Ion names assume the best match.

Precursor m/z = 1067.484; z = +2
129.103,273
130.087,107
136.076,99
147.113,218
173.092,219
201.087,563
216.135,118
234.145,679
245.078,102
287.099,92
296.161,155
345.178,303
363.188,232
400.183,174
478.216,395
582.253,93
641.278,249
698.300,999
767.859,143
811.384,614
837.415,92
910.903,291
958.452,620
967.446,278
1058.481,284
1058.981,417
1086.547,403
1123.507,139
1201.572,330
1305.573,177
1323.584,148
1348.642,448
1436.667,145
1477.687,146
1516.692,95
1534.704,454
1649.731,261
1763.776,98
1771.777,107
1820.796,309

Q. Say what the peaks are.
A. 147.113 y1; 234.145 y2; 363.188 y3; 478.216 y4; 641.278 y5; 698.300 y6; 811.384 y7; 958.452 y8; 1086.547 y9; 1201.572 y10; 1348.642 y11; 1477.687 y12; 1534.704 y13; 767.859 y13^2; 1649.731 y14; 1763.776 y15; 1820.796 y16; 910.903 y16^2; 967.446 y17^2; 201.087 b2; 1323.584 b12; 1436.667 b13; 1771.777 b16; 129.103 y1-H2O; 130.087 y1-NH3; 216.135 y2-H2O; 345.178 y3-H2O; 1516.692 y13-H2O; 296.161 b3-H2O; 582.253 b6-H2O; 1305.573 b12-H2O; 173.092 a2; 1058.481 p-H2O^2; 1058.981 p-NH3^2; 245.078 internal-DE; 287.099 internal-GND; 400.183 internal-LGND; 136.076 imm. Y

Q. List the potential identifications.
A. EALGNDGEFN[Deamidated]KFLGYDESK
Match confidence: almost certain, 99%
Lower-ranked matches: none close